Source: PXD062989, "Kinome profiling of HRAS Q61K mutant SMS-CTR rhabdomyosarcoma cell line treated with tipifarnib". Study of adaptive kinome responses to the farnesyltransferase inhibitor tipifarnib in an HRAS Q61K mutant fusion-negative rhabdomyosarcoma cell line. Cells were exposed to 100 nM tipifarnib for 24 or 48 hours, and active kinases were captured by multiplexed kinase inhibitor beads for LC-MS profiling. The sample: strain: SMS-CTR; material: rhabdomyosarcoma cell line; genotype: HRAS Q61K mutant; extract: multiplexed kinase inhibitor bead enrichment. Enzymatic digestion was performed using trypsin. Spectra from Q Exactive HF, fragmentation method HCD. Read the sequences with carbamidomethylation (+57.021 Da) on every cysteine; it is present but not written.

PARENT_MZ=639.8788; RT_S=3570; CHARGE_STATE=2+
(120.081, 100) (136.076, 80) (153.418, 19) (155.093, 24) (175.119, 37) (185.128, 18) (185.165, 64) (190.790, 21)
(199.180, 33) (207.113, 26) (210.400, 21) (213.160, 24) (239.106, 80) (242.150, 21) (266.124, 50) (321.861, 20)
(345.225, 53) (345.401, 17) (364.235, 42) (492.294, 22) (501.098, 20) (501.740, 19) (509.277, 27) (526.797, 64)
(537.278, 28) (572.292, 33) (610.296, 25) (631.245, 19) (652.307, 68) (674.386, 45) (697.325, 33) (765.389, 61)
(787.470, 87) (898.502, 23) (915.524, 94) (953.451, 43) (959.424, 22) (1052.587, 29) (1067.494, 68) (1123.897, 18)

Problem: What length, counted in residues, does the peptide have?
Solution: 11 amino acid residues.

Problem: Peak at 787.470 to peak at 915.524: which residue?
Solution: The observed gap, 128.054, agrees with the residue mass of glutamine (Q), 128.059.

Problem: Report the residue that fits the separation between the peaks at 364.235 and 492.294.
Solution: Between the peaks lies a gap of 128.059, matching glutamine (Q), for which the residue mass is 128.059.

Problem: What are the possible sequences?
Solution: LIHQLLTDIGR
Confidence: very strong

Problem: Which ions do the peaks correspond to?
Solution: 175.119 = y1 | 345.225 = y3 | 674.386 = y6 | 787.470 = y7 | 915.524 = y8 | 1052.587 = y9 | 526.797 = y9²⁺ | 364.235 = b3 | 492.294 = b4 | 898.502 = y8-NH3 | 199.180 = a2

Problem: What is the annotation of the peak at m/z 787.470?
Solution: The peak at m/z 787.470 belongs to y7, i.e. the last 7 residues (LLTDIGR), charge 1+.

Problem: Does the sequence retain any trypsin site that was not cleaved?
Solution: None.

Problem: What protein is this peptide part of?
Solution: Serine/threonine-protein kinase mTOR (MTOR, P42345), residues 1956 to 1966.

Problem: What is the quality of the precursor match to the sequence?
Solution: The calculated m/z is 639.8801, so the error is -2.0 ppm.